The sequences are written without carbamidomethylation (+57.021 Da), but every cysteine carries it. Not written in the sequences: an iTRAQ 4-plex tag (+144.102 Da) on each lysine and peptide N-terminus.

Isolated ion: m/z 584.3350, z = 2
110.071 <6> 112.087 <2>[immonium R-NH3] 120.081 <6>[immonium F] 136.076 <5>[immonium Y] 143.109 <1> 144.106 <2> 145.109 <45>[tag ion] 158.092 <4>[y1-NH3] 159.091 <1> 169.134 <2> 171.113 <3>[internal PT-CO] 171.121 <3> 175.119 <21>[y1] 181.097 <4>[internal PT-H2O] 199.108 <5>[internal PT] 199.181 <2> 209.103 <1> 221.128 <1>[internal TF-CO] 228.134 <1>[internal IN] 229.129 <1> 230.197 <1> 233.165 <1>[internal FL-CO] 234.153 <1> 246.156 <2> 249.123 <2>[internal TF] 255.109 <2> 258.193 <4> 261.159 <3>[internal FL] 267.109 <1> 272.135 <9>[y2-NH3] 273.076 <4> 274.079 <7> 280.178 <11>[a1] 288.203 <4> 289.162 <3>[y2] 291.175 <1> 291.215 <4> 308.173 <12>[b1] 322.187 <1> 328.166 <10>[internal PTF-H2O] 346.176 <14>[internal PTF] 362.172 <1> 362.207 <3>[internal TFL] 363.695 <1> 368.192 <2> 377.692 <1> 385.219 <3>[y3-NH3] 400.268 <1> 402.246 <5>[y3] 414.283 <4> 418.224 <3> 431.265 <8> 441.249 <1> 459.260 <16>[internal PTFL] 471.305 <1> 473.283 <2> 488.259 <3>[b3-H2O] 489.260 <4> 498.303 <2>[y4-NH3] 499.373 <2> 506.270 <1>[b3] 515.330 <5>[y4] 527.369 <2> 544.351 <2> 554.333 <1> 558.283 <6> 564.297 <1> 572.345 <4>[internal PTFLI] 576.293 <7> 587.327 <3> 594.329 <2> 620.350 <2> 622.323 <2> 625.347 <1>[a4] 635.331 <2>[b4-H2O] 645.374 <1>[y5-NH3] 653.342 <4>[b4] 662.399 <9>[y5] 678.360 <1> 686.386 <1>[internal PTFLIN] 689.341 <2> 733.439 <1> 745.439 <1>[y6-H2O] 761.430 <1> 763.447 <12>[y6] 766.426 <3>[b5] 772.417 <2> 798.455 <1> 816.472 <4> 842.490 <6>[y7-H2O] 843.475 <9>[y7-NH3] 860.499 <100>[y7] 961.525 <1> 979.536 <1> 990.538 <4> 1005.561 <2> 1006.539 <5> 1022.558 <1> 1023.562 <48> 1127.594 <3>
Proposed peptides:
- YPTFLINR - 99%
Mods: only the fixed ones | Elemental formula: C53[13C]3H86N13[15N]O13 | Calculated mass: 1166.6570 Da | Precursor error: -1.3 ppm | Bonds covered: 7 of 7 | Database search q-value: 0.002 | Taxon: Mus musculus | Measured neutral mass: 1166.655 Da | Cleavage: one end was not made by the enzyme

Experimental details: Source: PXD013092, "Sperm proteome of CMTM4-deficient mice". Organism: Mus musculus. Experimental condition: material: sperm; itraq mix: Cmtm4 knockout and wild type. The digestion used trypsin. Which instrument? Q Exactive.